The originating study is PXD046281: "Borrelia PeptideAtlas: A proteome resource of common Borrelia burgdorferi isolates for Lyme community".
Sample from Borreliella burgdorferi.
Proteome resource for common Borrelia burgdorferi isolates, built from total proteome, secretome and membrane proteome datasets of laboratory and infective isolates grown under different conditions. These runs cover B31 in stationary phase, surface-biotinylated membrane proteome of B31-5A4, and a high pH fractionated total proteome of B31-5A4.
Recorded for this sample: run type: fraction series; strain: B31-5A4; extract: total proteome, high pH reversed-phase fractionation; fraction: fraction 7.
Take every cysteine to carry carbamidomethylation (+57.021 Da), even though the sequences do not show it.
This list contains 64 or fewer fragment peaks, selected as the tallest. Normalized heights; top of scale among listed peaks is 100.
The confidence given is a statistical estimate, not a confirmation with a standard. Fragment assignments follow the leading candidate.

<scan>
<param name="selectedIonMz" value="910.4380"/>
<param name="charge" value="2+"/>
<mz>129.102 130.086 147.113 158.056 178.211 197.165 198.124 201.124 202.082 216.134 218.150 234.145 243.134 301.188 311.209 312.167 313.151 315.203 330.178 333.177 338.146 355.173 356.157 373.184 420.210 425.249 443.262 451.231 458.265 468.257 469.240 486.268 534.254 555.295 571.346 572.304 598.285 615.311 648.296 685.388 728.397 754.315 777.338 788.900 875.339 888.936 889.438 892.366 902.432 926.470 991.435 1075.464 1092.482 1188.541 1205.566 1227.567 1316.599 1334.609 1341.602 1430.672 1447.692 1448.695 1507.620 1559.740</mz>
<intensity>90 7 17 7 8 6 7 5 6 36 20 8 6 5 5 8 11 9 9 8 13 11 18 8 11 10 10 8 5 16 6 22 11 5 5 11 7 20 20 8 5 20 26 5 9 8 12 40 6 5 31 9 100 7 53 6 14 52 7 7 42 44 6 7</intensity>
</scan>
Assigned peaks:
  147.113 y(1)
  218.150 y(2)
  333.177 y(3)
  420.210 y(4)
  534.254 y(5)
  648.296 y(6)
  777.338 y(7)
  892.366 y(8)
  991.435 y(9)
  1092.482 y(10)
  1205.566 y(11)
  1334.609 y(12)
  1447.692 y(13)
  129.102 y(1)-18
  130.086 y(1)-17
  201.124 y(2)-17
  875.339 y(8)-17
  1075.464 y(10)-17
  1188.541 y(11)-17
  1316.599 y(12)-18
  1430.672 y(13)-17
  198.124 internal-SK-18
  202.082 internal-NS
  216.134 internal-SK
  243.134 internal-LE
  458.265 internal-SKLE
  1448.695 y(13) 13C
Possible sequences: {"(ac)-N(deam)SKLEITVDENNSDAK": "strong, 90%"}
Modifications: acetylation on the N-terminus and deamidation on N1
Mass error: +7.2 ppm
Stretches of unproven order: N1-K3